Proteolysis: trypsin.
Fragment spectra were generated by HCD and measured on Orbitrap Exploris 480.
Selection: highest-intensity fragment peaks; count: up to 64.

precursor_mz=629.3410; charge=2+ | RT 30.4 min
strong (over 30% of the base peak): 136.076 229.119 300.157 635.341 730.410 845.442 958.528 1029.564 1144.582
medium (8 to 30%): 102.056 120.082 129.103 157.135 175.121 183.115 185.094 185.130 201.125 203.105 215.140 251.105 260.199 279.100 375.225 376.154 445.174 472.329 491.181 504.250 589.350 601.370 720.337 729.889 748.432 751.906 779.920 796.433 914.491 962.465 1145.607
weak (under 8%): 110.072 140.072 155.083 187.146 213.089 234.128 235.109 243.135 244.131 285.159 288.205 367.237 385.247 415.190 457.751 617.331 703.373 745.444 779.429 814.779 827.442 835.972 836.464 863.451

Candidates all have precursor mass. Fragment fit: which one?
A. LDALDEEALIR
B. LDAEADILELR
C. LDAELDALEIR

A fits best.

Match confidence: 99%
Matched peaks: 175.121 (y1), 288.205 (y2), 472.329 (y4), 601.370 (y5), 730.410 (y6), 845.442 (y7), 958.528 (y8), 1029.564 (y9), 1144.582 (y10), 229.119 (b2), 300.157 (b3), 201.125 (a2), 157.135 (int(AL-CO)), 185.130 (int(AL)), 102.056 (imm. E)